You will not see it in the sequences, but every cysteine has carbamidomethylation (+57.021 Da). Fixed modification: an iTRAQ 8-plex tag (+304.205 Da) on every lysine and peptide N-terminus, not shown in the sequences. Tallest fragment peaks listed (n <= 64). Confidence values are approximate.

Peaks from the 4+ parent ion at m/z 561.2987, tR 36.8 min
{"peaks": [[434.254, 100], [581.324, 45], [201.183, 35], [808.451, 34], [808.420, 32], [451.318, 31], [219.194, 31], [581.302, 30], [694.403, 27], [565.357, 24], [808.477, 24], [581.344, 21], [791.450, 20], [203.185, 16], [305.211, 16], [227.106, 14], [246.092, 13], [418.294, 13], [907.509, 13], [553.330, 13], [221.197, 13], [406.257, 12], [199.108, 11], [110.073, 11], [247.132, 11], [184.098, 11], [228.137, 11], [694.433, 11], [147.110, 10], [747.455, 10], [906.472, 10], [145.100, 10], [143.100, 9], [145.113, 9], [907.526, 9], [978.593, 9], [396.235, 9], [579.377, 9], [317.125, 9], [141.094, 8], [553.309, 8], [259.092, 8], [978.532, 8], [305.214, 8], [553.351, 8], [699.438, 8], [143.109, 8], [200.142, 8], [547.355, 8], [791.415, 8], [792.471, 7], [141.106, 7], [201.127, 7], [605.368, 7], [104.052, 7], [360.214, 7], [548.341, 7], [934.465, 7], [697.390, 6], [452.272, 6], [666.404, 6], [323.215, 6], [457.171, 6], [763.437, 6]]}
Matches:
#1 EFINVAMNIDPENK - confident
Modified residues: only the fixed ones
Formula: C85[13C]14H160N24[15N]2O30S
Calculated mass: 2241.1925 Da
Precursor mass error: -11.9 ppm
Intensity explained: 42%
Bond coverage: 9 of 13
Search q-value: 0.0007
Measured neutral mass: 2241.166 Da
Fragment ions:
mz,ion
451.318,y1
565.357,y2
791.450,y4
396.235,y4^2
906.472,y5
434.254,b1
581.324,b2
694.403,b3
808.451,b4
907.526,b5
548.341,y2-NH3
791.415,b4-NH3
406.257,a1
553.330,a2
666.404,a3
317.125,internal AMN
104.052,immonium M
305.211,intact tag

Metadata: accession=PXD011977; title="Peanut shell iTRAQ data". The sample derives from Arachis hypogaea. Experimental condition: run type: fraction series; material: shell; extract: high-pH reversed-phase peptide fraction; itraq channels: mixed treatment conditions. Proteins were proteolysed with trypsin. The spectra were recorded on TripleTOF 5600.